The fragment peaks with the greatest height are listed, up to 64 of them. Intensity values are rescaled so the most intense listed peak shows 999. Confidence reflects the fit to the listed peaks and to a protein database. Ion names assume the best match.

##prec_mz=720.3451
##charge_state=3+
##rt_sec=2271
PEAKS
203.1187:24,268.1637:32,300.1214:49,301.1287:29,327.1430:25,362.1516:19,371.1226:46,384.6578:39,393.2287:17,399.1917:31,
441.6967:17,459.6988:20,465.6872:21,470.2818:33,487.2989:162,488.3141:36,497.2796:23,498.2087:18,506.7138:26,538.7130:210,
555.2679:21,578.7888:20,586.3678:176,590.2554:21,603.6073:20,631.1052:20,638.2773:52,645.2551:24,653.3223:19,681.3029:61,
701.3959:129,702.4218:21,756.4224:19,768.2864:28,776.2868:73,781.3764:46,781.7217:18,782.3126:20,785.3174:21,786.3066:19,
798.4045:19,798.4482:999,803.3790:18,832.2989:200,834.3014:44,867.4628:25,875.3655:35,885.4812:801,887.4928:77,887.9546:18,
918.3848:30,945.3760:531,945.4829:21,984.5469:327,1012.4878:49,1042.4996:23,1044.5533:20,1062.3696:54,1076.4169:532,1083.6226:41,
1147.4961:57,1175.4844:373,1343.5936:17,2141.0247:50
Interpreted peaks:
487.2989,y5
586.3678,y6 +V
701.3959,y7 +D
798.4482,y8 +P
885.4812,y9 +S
984.5469,y10 +V
1083.6226,y11 +V
301.1287,b2 +HY
832.2989,b7
945.3760,b8 +L
1076.4169,b9 +M
538.7130,b9++
1175.4844,b10 +V
681.3029,b12++ +VS
867.4628,y9-H2O
1147.4961,a10
300.1214,internal-SPD
645.2551,internal-PM[Oxidation]GDDL
Best candidate: HYPM[Oxidation]GDDLMVVSPDVGGVVR
ID confidence: near certain
Modifications: oxidation on M4
Molecular formula: C93H147N25O30S2
Calculated monoisotopic mass: 2158.0187 Da
Share of listed intensity explained: 78%
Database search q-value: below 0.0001
Source protein: Ribose-phosphate pyrophosphokinase (prs, B8GZV1)
Position in protein: 155-174
Taxon: Caulobacter vibrioides
Measured neutral mass: 2158.013 Da
Stretches of unproven order: H1-Y2, P3-D7, G16-R20

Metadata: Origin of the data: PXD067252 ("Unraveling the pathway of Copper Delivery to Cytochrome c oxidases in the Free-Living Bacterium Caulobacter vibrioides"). The sample analysed here came from Caulobacter vibrioides NA1000. Experimental condition: strain: NA1000; material: whole cells. Peptides were produced with trypsin as the protease. Mass spectrometer used: timsTOF Pro.